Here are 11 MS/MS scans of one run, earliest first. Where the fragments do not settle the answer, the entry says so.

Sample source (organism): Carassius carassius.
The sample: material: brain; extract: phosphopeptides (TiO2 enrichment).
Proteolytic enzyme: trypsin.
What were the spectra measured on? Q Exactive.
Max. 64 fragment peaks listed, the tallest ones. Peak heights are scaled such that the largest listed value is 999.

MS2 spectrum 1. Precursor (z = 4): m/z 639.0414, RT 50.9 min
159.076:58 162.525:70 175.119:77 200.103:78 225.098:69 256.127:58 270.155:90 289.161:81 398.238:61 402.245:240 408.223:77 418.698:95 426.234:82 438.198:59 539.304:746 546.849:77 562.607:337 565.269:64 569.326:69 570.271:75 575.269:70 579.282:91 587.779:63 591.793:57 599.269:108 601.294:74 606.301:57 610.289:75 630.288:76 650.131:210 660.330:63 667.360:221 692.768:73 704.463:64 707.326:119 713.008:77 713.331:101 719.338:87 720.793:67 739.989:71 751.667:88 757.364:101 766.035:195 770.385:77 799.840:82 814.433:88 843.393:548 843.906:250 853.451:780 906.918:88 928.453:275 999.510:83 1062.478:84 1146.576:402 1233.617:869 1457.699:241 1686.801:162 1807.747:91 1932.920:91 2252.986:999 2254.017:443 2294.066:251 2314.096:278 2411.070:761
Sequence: AAGTGGGKTS[+79.9663]PMSHSFANFQHLNR (moderate); AAGT[+79.9663]GGGKTSPMSHSFANFQHLNR (very low); AAGTGGGKT[+79.9663]SPMSHSFANFQHLNR (very low)
Positional isomers that this scan does not fully resolve.
Protein: LOW QUALITY PROTEIN: WD repeat-containing protein 47-like (LOC113114195, A0A6P6QTI6)
Fragment matches, taking the likeliest candidate:
int. GT 159.076
y1 175.119
b3 200.103
int. SH 225.098
y4²⁺ 270.155
y2 289.161
y3 402.245
y4 539.304
y14³⁺ 562.607
y5 667.360
y20³⁺ 751.667
b10-H3PO4 770.385
y6 814.433
y14²⁺ 843.393
y8 999.510
y9 1146.576
y10 1233.617
y12 1457.699
y20 2252.986
y22 2411.070

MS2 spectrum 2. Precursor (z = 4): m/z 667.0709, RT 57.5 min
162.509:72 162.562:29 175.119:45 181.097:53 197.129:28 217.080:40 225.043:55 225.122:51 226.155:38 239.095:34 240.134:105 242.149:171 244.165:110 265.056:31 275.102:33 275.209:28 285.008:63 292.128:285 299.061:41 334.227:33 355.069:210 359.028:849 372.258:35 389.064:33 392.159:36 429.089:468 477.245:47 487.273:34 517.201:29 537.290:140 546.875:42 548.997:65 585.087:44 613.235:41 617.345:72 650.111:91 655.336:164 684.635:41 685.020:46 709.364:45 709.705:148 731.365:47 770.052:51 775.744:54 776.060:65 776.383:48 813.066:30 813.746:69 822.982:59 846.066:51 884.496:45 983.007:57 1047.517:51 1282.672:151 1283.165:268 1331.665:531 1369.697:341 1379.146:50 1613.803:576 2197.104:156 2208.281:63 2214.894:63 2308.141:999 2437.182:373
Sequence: YQLPS[+79.9663]PGSAAPFPHNHPLHPGAHR (moderate); YQLPSPGS[+79.9663]AAPFPHNHPLHPGAHR (very low)
Positional isomers that this scan does not fully resolve.
Protein: Voltage-dependent calcium channel gamma-7 subunit (LOC113059937, A0A6P6LIK1)
Fragment matches, taking the likeliest candidate:
y1 175.119
b2-NH3 275.102
b2 292.128
y5 537.290
y12 1369.697
y14 1613.803

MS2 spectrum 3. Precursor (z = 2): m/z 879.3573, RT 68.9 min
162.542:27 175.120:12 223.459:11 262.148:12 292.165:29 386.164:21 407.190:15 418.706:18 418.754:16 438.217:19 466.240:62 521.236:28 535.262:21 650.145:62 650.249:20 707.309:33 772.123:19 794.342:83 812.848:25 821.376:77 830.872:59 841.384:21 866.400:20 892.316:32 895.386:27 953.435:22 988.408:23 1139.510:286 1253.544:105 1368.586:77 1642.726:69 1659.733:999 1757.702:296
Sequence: YKDNPFTSGDS[+79.9663]FGSR (high)
PTMs: phosphorylation on S11; Chemical formula: C73H105N20O29P; Protein: ADP-ribosylation factor GTPase-activating protein 2 (LOC113118667, A0A6P6REA6)
Fragment matches:
y1 175.120
y2 262.148
b2 292.165
b3 407.190
y4 466.240
b4 521.236
y5-H3PO4 535.262
y7-H3PO4 707.309
y8-H3PO4 794.342
b7 866.400
y8 892.316
y9-H3PO4 895.386
b8 953.435
y11-H3PO4 1139.510
y12-H3PO4 1253.544
y13-H3PO4 1368.586
p 1757.702

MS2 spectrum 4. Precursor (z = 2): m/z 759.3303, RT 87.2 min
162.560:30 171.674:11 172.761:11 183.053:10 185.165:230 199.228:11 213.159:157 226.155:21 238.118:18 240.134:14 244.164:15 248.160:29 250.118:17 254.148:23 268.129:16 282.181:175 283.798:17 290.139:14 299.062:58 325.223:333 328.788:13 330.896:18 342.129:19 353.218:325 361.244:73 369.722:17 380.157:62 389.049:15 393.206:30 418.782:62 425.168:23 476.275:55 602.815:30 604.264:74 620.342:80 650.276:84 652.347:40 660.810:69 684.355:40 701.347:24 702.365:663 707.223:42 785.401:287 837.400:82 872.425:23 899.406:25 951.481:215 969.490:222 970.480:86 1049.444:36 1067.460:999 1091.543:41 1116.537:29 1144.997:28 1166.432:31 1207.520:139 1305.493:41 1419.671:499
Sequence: VIS[+79.9663]APST[+79.9663]PEDLTK (very high)
PTMs: phosphorylation on S3 and phosphorylation on T7; Chemical formula: C59H102N14O28P2
Fragment matches:
a2 185.165
b2 213.159
y2 248.160
b3-H3PO4 282.181
int. PED 342.129
b4-H3PO4 353.218
y3 361.244
b3 380.157
y7-H3PO4²⁺ 393.206
y4 476.275
y11-H3PO4²⁺ 604.264
y12-H3PO4²⁺ 660.810
y6-H2O 684.355
y6 702.365
int. PST[+79.9663]PED 707.223
y7-H3PO4 785.401
y9-H3PO4 969.490
y9-H2O 1049.444
y9 1067.460
y11-H3PO4 1207.520
y11 1305.493

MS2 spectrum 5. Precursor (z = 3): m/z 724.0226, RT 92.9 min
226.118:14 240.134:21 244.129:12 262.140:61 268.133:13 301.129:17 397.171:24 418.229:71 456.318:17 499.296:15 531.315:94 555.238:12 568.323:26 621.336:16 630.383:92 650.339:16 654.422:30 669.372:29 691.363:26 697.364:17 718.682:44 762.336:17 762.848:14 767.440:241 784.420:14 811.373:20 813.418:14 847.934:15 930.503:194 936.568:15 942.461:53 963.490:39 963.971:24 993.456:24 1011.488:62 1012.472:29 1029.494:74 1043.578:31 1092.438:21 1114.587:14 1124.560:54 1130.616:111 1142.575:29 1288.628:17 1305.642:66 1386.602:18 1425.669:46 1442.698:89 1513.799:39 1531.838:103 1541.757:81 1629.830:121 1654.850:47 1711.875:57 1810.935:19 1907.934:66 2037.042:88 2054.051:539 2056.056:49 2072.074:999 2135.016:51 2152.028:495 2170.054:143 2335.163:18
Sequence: QRTLS[+79.9663]TSGESLYHVLGVDK (low); QRTLSTS[+79.9663]GESLYHVLGVDK (very low); QRTLST[+79.9663]SGESLYHVLGVDK (very low)
Positional isomers that this scan does not fully resolve.
Protein: DnaJ homolog subfamily C member 5 (LOC113076448, A0A6P6N773)
Fragment matches, taking the likeliest candidate:
y2-H2O 244.129
y2 262.140
y4 418.229
b4 499.296
y5 531.315
b10-H2O²⁺ 555.238
b5-H3PO4 568.323
y11-H2O²⁺ 621.336
y6 630.383
y12-NH3²⁺ 650.339
b6-H3PO4 669.372
p-H3PO4³⁺ 691.363
b13-NH3²⁺ 762.336
y7 767.440
b14-H2O²⁺ 811.373
b8-H3PO4 813.418
y8 930.503
b9-H3PO4 942.461
b18-H3PO4²⁺ 963.490
b18²⁺ 1012.472
b10-H3PO4 1029.494
y9 1043.578
y10 1130.616
b11-H3PO4 1142.575
b12-H3PO4 1305.642
b12-NH3 1386.602
b13-H3PO4 1442.698
b14-H3PO4 1541.757
b15-H3PO4 1654.850
b16-H3PO4 1711.875
b17-H3PO4 1810.935
p 2170.054

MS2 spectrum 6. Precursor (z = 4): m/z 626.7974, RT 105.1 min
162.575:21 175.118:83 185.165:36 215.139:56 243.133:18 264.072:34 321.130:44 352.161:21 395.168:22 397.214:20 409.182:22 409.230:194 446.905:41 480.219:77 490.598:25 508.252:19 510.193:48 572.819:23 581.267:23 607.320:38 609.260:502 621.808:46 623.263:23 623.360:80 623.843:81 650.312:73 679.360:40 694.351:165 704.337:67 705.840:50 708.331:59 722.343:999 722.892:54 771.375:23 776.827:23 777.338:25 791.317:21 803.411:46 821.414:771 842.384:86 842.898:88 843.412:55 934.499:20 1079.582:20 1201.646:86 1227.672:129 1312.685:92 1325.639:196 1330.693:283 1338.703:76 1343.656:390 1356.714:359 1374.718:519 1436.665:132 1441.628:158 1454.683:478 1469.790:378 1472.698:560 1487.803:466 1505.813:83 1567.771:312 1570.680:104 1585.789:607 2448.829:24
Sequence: VDHGAEIVIETLRLS[+79.9663]GGTS[+79.9663]PHR (moderate); VDHGAEIVIETLRLS[+79.9663]GGT[+79.9663]SPHR (very low); VDHGAEIVIET[+79.9663]LRLSGGTS[+79.9663]PHR (very low)
Positional isomers that this scan does not fully resolve.
Protein: Microtubule-associated protein (LOC113108378, A0A6P6Q501)
Fragment matches, taking the likeliest candidate:
y1 175.118
int. TL 215.139
int. EI 243.133
b3 352.161
int. HGAE 395.168
b4 409.182
y3 409.230
b5 480.219
a6 581.267
b6 609.260
y11-H3PO4²⁺ 621.808
a7 694.351
b7-H2O 704.337
b7 722.343
y7 791.317
b8 821.414
y14²⁺ 842.384
b9 934.499
y12-H3PO4 1343.656
y12 1441.628
y13-H3PO4 1472.698
y13 1570.680
y14-H3PO4 1585.789

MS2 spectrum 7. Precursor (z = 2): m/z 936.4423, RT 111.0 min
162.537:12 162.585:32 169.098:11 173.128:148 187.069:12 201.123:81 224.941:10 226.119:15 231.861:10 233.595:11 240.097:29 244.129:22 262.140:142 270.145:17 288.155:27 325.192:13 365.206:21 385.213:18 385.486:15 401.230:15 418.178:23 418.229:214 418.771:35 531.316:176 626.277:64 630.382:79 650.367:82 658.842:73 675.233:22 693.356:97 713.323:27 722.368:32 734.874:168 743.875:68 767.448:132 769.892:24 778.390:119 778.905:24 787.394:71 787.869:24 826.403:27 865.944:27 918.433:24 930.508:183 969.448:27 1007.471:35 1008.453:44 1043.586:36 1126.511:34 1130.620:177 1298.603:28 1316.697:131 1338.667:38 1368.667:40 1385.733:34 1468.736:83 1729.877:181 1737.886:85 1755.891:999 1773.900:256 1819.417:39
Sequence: SLSTS[+79.9663]GESLYHVLGVDK (very high)
PTMs: phosphorylation on S5; Chemical formula: C78H127N20O31P
Fragment matches:
a2 173.128
b2 201.123
y2-H2O 244.129
y2 262.140
b3-H2O 270.145
b3 288.155
y4 418.229
y5 531.316
y6 630.382
y12²⁺ 658.842
y13-H3PO4²⁺ 693.356
y14-H3PO4²⁺ 743.875
y7 767.448
y15-H3PO4²⁺ 787.394
y8 930.508
b10-H3PO4 1007.471
y9 1043.586
y10 1130.620
y12 1316.697

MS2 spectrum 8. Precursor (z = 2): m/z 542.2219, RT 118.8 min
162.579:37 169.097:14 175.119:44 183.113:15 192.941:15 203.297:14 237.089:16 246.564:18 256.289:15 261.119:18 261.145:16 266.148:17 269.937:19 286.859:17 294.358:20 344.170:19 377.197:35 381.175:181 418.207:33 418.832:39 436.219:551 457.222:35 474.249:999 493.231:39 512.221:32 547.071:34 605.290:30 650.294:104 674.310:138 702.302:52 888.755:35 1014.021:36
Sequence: [-17.0265]-QSIS[+79.9663]MPAMR (high)
PTMs: cyclisation to pyroglutamate on the N-terminus and phosphorylation on S4; Chemical formula: C41H71N12O16PS2; Protein: Tumor protein D54-like isoform X1 (LOC113041168, A0A6P6J558)
Fragment matches:
int. PA 169.097
y1 175.119
y3 377.197
b4-H3PO4 381.175
y4-NH3 457.222
y4 474.249
p-H3PO4²⁺ 493.231
b5-H3PO4 512.221
y5 605.290
y6-H3PO4 674.310

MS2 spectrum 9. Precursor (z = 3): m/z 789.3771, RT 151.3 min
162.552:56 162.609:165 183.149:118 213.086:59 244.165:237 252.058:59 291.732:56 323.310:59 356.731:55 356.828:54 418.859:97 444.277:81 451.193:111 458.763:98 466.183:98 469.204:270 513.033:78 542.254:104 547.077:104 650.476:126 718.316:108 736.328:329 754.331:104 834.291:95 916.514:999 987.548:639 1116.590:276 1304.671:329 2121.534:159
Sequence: SGPSS[+79.9663]APSTPLSTEAPDFLSLPK (very low); S[+79.9663]GPSSAPSTPLSTEAPDFLSLPK (very low); SGPSSAPST[+79.9663]PLSTEAPDFLSLPK (very low); SGPS[+79.9663]SAPSTPLSTEAPDFLSLPK (very low)
Positional isomers that this scan does not fully resolve.
Fragment matches, taking the likeliest candidate:
int. PD 213.086
y2 244.165
y4 444.277
y8²⁺ 458.763
b6-H3PO4 469.204
b9-H3PO4 754.331
y8 916.514
y9 987.548
y10 1116.590
y12 1304.671

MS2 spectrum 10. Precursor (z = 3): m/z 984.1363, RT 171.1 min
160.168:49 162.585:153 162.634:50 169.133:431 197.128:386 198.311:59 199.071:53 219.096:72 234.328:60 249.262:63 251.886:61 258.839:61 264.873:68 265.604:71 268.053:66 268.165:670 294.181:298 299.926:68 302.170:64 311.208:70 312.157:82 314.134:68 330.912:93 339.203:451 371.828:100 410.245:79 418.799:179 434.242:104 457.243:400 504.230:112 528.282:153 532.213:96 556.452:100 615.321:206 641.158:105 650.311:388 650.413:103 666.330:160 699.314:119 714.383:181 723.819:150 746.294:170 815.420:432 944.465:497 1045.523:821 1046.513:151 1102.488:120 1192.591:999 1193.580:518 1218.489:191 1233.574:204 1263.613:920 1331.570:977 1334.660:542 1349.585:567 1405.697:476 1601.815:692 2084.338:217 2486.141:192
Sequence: GPS[+79.9663]PLTMGAQDTLPVAAAFTETVSAYFK (high)
PTMs: phosphorylation on S3; Chemical formula: C130H201N30O44PS
Fragment matches:
int. PV-CO 169.133
int. PV 197.128
int. PVA 268.165
y2 294.181
int. PVAA 339.203
b5-H3PO4 434.242
y3 457.243
y4 528.282
b5 532.213
y5 615.321
b7-H3PO4 666.330
y6 714.383
b7-H2O 746.294
y7 815.420
y8 944.465
y9 1045.523
y10 1192.591
b12-H2O 1218.489
y11 1263.613
b13-H2O 1331.570
y12 1334.660
b13 1349.585
y13 1405.697
y15 1601.815

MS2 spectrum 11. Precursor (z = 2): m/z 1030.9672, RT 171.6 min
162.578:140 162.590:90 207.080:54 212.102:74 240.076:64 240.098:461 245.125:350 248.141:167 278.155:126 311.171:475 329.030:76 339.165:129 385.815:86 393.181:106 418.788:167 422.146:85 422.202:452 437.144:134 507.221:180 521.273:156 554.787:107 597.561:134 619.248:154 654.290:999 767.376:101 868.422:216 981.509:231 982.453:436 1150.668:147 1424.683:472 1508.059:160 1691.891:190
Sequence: [+42.0106]-AS[+79.9663]GVTVDDNVLTIFNDMK (very high)
PTMs: acetylation on the N-terminus and phosphorylation on S2; Chemical formula: C85H138N21O34PS; Protein: Cofilin-1 (cfl1, A0A6P6L9Z3)
Fragment matches:
b3-H3PO4 240.098
y2 278.155
b4-H3PO4 339.165
y3 393.181
b4 437.144
y4 507.221
b6-H2O 619.248
y5 654.290
y6 767.376
y7 868.422
y8 981.509
b10-H3PO4 982.453
y12 1424.683